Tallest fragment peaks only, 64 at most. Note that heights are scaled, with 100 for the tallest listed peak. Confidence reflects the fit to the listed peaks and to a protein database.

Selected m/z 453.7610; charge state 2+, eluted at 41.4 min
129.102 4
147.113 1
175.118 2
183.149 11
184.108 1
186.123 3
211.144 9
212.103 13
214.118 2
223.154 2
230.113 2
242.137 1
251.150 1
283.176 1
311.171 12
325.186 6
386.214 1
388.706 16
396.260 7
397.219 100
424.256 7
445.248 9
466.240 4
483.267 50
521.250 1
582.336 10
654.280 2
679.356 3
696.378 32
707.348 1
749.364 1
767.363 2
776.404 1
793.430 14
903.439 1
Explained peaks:
230.113,y2 +PN
386.214,y3 +R
483.267,y4 +P
242.137,y4++
582.336,y5 +V
696.378,y6 +N
793.430,y7 +P
397.219,y7++
211.144,b2 +LP
325.186,b3 +N
424.256,b4 +V
212.103,y2-H2O
466.240,y4-NH3
679.356,y6-NH3
776.404,y7-NH3
388.706,y7-NH3++
183.149,a2
396.260,a4
445.248,precursor-NH3++
186.123,int(NV-CO)
214.118,int(NV)
311.171,int(PNV)
Interpretation: LPNVPRPN [near certain, 99%]
PTMs: none | Elemental formula: C40H67N13O11 | Monoisotopic mass: 905.5083 Da | Explained intensity: 94% | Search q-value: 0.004 | Peptide ends: one end was not made by the enzyme

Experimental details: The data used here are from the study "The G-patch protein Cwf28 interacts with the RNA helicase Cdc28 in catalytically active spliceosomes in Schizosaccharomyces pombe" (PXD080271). The sample material stems from Schizosaccharomyces pombe. Sample details: strain: h- cwf28-TAP::KanMX4; genotype: Cwf28 C-terminally TAP-tagged; material: tandem affinity purification eluate from cells; treatment: bait: Cwf28-TAP; medium: YE + 5S, 32 °C; extract: tandem affinity purification, tryptic digest. Enzymatic digestion was performed using trypsin. The fragmentation method was HCD, and the measurements were made on LTQ Orbitrap Elite.